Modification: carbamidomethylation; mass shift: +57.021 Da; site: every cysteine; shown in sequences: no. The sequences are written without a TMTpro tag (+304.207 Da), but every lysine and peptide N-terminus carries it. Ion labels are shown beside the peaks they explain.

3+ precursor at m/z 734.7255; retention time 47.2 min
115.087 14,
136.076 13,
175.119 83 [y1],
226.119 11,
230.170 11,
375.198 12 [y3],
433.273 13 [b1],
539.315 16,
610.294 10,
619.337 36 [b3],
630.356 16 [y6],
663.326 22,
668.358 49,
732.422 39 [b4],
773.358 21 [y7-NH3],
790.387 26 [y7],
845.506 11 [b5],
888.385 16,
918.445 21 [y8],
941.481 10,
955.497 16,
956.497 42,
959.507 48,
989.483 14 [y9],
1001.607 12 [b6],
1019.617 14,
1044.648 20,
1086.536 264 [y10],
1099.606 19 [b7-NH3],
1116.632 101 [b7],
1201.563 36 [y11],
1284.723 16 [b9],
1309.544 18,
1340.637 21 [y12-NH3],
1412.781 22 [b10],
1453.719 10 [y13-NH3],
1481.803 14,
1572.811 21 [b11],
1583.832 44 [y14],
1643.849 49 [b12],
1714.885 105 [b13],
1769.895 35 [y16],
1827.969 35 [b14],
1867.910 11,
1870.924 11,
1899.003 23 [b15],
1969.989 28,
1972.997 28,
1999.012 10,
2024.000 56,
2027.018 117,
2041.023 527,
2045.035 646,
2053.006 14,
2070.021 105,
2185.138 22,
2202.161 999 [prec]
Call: QGELIRDPAQCAAIAER
Reliability: 99%
Not ruled out: none
Formula: C86[13C]7H157N27[15N]2O30S | Precursor error: -0.0 ppm | Explained intensity: 52% | Bonds covered: 15 of 16 | Organism: Rattus norvegicus | Order taken from the database: G2-E3

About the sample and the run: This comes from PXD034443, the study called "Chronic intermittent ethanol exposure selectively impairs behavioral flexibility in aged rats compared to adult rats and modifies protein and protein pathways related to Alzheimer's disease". Organism: Rattus norvegicus. Enzyme: trypsin. These spectra were measured on Q Exactive HF.